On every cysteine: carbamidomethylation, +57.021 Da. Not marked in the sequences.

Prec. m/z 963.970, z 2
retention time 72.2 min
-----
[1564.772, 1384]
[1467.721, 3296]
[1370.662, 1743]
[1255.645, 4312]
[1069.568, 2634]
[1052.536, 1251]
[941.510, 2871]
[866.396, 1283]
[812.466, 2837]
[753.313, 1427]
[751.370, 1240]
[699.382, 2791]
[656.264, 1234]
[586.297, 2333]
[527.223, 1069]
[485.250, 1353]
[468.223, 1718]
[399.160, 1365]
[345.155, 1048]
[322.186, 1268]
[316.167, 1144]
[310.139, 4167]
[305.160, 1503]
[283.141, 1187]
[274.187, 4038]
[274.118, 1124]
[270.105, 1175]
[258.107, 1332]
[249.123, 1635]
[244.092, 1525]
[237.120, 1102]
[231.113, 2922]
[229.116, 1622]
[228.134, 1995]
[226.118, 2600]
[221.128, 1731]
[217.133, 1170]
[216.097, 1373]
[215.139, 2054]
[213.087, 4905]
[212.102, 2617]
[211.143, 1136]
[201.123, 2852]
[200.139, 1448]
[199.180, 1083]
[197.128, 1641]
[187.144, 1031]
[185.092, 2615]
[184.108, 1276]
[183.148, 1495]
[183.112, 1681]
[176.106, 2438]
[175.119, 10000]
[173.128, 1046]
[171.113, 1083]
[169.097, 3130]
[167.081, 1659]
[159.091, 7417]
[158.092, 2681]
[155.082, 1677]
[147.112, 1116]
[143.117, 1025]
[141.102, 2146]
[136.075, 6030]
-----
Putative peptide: FTNPPDWQEILTYFR, 0.99
Modifications: none
Molecular formula: C92H127N21O25
Theoretical neutral mass: 1925.9312 Da
Backbone bonds with an ion: 13 of 14
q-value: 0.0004
Neutral mass: 1925.925 Da
Identified fragments:
136.075 → imm Y
158.092 → y1-NH3
159.091 → imm W
175.119 → y1
184.108 → int. NP-CO
185.092 → int. PD-CO
187.144 → int. LT-CO
197.128 → int. LT-H2O
212.102 → int. NP
213.087 → int. PD
215.139 → int. LT
216.097 → int. TN
221.128 → a2
231.113 → b2-H2O
249.123 → b2
258.107 → int. QE
305.160 → y2-NH3
310.139 → int. PPD
322.186 → y2
345.155 → b3-H2O
468.223 → y3-NH3
485.250 → y3
527.223 → int. PDWQ
586.297 → y4
656.264 → int. PDWQE
699.382 → y5
812.466 → y6
941.510 → y7
1052.536 → y8-NH3
1069.568 → y8
1255.645 → y9
1370.662 → y10
1467.721 → y11
1564.772 → y12

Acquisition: Digest: trypsin. The technique used to fragment the peptides was HCD.